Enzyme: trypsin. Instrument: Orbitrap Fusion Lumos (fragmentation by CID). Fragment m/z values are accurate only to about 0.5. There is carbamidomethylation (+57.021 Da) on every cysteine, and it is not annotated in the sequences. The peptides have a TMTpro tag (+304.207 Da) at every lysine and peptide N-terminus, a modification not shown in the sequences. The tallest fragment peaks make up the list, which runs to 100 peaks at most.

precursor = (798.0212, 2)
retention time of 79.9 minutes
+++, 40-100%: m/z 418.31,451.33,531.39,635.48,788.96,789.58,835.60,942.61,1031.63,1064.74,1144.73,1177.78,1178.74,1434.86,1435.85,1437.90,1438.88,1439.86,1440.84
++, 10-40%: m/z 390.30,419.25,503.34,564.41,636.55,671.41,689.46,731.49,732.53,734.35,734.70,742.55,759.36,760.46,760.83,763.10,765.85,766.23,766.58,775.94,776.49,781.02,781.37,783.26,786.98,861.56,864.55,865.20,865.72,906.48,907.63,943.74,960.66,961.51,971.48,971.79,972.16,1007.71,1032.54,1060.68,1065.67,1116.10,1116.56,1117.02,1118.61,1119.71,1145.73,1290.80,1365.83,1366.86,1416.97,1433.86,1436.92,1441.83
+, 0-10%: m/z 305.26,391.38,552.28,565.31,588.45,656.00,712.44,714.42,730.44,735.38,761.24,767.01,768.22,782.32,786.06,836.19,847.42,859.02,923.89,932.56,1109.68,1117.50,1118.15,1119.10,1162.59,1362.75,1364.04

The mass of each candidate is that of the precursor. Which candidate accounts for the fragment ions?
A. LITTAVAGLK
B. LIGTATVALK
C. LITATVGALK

Which one? B, LIGTATVALK. Matches among the b and y ions: 8 for A, 18 for B and 10 for C.

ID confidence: almost certain
What each peak is: y1 = 451.33 | y3 = 635.48 | y8 = 1064.74 | b8 = 1031.63 | b1 = 418.31 | y9 = 1177.78 | b9 = 1144.73 | parent-H2O²⁺ = 788.96 | b2 = 531.39 | y5 = 835.60 | y9 13C = 1178.74 | b7-H2O = 942.61 | b6 = 861.56 | b7 = 960.66 | y2 = 564.41 | a1 = 390.30 | b4 = 689.46 | b9 13C = 1145.73 | y8 13C = 1065.67 | y6 = 906.48 | b5 = 760.46 | b8 13C = 1032.54 | b7-H2O 13C = 943.74 | a2 = 503.34 | b1 13C = 419.25 | y3 13C = 636.55 | y6 13C = 907.63 | y7 = 1007.71 | b5-H2O = 742.55 | b4-H2O = 671.41 | b7 13C = 961.51 | b3 = 588.45 | y2 13C = 565.31